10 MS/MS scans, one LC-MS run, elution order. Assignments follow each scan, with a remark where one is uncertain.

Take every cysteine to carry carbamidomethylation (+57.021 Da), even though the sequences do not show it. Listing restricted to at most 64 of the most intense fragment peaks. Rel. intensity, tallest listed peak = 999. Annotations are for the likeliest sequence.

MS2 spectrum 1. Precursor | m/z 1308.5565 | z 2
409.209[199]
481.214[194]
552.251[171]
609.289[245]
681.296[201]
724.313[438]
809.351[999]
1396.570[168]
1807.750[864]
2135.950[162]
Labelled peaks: {"409.21": "y3", "481.21": "b5", "552.25": "b6", "609.29": "y5", "681.30": "b7", "724.31": "y6", "809.35": "b8", "1396.57": "y12", "1807.75": "y16"}
Peptide: ANASHAEQPAQDDEDDVVDAEFDK
Reliability: 90%
Modified residues: none
Cleavages seen: 8 of 23
Neutral mass: 2615.098 Da
Order not shown by the fragments: A1-H5, P9-D12, D13-V18, A20-E21, F22-K24

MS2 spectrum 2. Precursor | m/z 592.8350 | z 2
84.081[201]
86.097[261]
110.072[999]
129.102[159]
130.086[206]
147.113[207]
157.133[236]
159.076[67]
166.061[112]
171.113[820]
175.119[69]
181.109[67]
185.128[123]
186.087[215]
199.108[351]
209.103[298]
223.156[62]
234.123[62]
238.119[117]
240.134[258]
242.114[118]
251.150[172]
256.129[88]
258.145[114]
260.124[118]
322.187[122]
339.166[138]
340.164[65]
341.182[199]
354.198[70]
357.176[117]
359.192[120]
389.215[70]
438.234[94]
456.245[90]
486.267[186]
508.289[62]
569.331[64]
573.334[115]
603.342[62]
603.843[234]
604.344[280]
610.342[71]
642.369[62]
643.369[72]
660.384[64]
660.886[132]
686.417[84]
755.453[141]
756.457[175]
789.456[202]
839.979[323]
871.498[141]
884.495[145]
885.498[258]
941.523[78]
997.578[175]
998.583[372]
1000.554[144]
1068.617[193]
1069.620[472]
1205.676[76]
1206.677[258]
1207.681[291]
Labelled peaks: {"86.10": "L/I immonium", "157.13": "a2", "175.12": "y1", "185.13": "b2", "389.22": "y3", "573.33": "y5", "686.42": "y6", "871.50": "y8"}
Peptide: ALEGQIALVDR
Reliability: 90%
Modified residues: none
Cleavages seen: 6 of 10
Neutral mass: 1183.655 Da
Order not shown by the fragments: A1-L2, G4-Q5, A7-L8, V9-D10

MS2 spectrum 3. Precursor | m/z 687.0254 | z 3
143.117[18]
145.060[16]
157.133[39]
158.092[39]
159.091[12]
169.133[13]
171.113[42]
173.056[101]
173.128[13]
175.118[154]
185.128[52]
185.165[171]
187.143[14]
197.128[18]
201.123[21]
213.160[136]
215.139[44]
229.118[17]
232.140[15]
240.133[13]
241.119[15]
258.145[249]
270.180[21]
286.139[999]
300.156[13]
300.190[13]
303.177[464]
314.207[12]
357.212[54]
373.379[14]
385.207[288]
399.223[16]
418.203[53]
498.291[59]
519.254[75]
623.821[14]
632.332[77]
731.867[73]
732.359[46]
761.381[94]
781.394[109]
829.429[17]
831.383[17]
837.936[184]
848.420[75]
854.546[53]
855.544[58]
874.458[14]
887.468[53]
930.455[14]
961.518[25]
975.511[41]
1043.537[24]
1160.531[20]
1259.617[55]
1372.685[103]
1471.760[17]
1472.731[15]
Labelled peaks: {"143.12": "internal-GL-28", "145.06": "a2", "158.09": "y1-17", "171.11": "internal-GL", "173.06": "b2", "175.12": "y1", "185.17": "internal-LV-28", "187.14": "internal-TL-28", "197.13": "internal-TL-18", "213.16": "internal-LV", "215.14": "internal-TL", "232.14": "y2", "258.15": "a3", "270.18": "internal-GLV", "286.14": "b3", "300.19": "internal-IVS", "303.18": "y3", "357.21": "a4", "385.21": "b4", "418.20": "y4", "498.29": "b5", "519.25": "y5", "623.82": "y11(2+)", "632.33": "y6", "761.38": "y7", "781.39": "y14(2+)", "829.43": "y15-17(2+)", "837.94": "y15(2+)", "874.46": "y8", "887.47": "y16(2+)", "975.51": "y9"}
Peptide: DGLVIVSEDRTLELTDAGR
Reliability: 99%
Modified residues: none
Cleavages seen: 14 of 18
Neutral mass: 2058.054 Da
Order not shown by the fragments: D1-G2, V6-E8, D9-R10

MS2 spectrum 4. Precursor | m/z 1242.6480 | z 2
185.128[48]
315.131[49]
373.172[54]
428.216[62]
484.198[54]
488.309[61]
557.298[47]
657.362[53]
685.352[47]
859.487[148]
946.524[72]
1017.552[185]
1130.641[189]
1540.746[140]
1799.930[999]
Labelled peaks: {"185.13": "b2", "315.13": "internal-AQD", "373.17": "internal-DTGV", "428.22": "b4", "488.31": "y4", "685.35": "b7", "859.49": "y8", "946.52": "y9", "1017.55": "y10", "1130.64": "y11", "1799.93": "y17"}
Peptide: LAQDTGVPEDNTIIASNGTVIDLK
Reliability: 90%
Modified residues: none
Cleavages seen: 8 of 23
Neutral mass: 2483.281 Da
Order not shown by the fragments: L1-A2, Q3-D4, T5-V7, P8-I13, N17-V20, I21-K24

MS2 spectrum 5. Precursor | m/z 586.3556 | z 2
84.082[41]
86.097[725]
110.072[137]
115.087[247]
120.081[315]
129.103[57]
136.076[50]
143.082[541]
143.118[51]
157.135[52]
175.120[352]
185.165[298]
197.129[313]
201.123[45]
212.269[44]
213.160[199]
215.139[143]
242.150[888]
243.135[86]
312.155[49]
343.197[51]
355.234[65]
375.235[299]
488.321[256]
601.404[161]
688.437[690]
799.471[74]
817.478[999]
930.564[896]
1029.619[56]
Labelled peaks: {"86.10": "L/I immonium", "115.09": "a2", "143.08": "b2", "175.12": "y1", "185.17": "internal-VL-28", "201.12": "internal-SL", "213.16": "internal-VL", "215.14": "internal-LE-28", "242.15": "b3", "243.14": "internal-LE", "355.23": "b4", "375.24": "y3", "488.32": "y4", "601.40": "y5", "688.44": "y6", "799.47": "y7-18", "817.48": "y7", "930.56": "y8"}
Peptide: AAVLESLLSIR
Reliability: 99%
Modified residues: none
Cleavages seen: 8 of 10
Neutral mass: 1170.697 Da
Order not shown by the fragments: S9-I10

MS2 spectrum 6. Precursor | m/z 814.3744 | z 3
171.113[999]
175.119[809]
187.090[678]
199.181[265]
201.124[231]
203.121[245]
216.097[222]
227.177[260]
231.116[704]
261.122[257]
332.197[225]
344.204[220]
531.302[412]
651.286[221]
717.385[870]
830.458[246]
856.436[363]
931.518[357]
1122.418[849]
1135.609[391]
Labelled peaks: {"171.11": "internal-AV", "175.12": "y1", "531.30": "y4", "717.39": "y5", "830.46": "y6", "931.52": "y7", "1122.42": "b9", "1135.61": "y9"}
Peptide: MMSEERDENPSGFTLWAVWR
Reliability: 90%
Modified residues: none
Cleavages seen: 7 of 19
Neutral mass: 2440.101 Da
Order not shown by the fragments: M1-N9, P10-S11, G12-F13, A17-W19

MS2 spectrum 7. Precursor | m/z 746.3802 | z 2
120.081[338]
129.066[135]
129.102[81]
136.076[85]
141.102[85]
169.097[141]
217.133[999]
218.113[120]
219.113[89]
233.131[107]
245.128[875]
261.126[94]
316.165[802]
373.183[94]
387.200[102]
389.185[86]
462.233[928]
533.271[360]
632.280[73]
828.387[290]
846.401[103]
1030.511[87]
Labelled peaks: {"120.08": "F immonium", "129.07": "y2-18", "141.10": "internal-AP-28", "169.10": "internal-AP", "217.13": "internal-PF-28", "218.11": "y3", "219.11": "internal-FA", "233.13": "a2", "245.13": "internal-PF", "261.13": "b2", "316.17": "internal-APF", "373.18": "internal-PFAG", "387.20": "internal-APFA", "389.19": "b3", "462.23": "y5", "533.27": "y6", "828.39": "b8-18", "846.40": "b8"}
Peptide: M[Oxidation]LQDAGITIAPFAGA
Reliability: 99%
Modified residues: oxidation on M1
Cleavages seen: 6 of 14
Neutral mass: 1490.746 Da
Order not shown by the fragments: M1-L2, D4-T8, P11-F12, A13-A15

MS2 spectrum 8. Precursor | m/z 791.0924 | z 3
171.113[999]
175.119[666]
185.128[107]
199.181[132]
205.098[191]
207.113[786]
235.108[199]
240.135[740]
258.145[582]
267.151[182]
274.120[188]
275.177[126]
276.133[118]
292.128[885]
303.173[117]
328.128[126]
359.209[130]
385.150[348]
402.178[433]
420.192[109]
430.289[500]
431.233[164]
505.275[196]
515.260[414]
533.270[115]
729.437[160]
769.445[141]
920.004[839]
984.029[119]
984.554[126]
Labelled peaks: {"171.11": "b2", "175.12": "y1", "185.13": "internal-LA", "205.10": "internal-FG", "207.11": "internal-SF-28", "235.11": "internal-SF", "240.14": "b3-18", "258.15": "b3", "274.12": "internal-SFG-18", "276.13": "internal-FGA", "292.13": "internal-SFG", "430.29": "y3", "505.28": "a6", "515.26": "b6-18", "533.27": "b6", "729.44": "y6", "920.00": "y17(2+)", "984.03": "y19(2+)"}
Peptide: GLSFGAPTEGEVELAALIADRVR
Reliability: 90%
Modified residues: none
Cleavages seen: 7 of 22
Neutral mass: 2370.255 Da
Order not shown by the fragments: G1-L2, G5-A6, P7-L17, I18-D20, R21-V22

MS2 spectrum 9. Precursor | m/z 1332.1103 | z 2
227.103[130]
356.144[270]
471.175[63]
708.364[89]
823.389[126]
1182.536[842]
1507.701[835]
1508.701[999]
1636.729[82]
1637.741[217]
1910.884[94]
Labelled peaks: {"227.10": "internal-PE", "356.14": "internal-PEE", "708.36": "y6", "823.39": "y7", "1182.54": "y10", "1507.70": "y13", "1508.70": "y13 M+1", "1636.73": "y14"}
Peptide: IAVDPEESWEPEVPFDDVSAFER
Reliability: 60%
Neutral mass: 2662.206 Da

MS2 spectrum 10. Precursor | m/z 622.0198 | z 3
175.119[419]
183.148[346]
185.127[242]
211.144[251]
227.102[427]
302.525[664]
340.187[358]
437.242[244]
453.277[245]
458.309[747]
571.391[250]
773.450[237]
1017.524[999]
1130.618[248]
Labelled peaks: {"175.12": "y1", "183.15": "internal-PL-28", "185.13": "b2", "211.14": "internal-PL", "227.10": "internal-PE", "340.19": "internal-LPE", "437.24": "internal-PLPE", "458.31": "y4", "571.39": "y5", "773.45": "y7", "1017.52": "y9", "1130.62": "y10"}
Peptide: IAPLPEIIDESDLAVLR
Reliability: 90%
Modified residues: none
Cleavages seen: 7 of 16
Neutral mass: 1863.038 Da
Order not shown by the fragments: I1-A2, P3-I7, D9-E10, S11-D12, A14-L16

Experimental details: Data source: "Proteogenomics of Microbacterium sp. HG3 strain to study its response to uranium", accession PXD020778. The biological material was derived from Microbacterium sp. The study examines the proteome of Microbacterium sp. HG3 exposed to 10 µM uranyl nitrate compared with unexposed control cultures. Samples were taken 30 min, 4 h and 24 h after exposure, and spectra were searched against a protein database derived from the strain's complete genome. The proteins had been digested by trypsin. These spectra were measured on Q Exactive HF.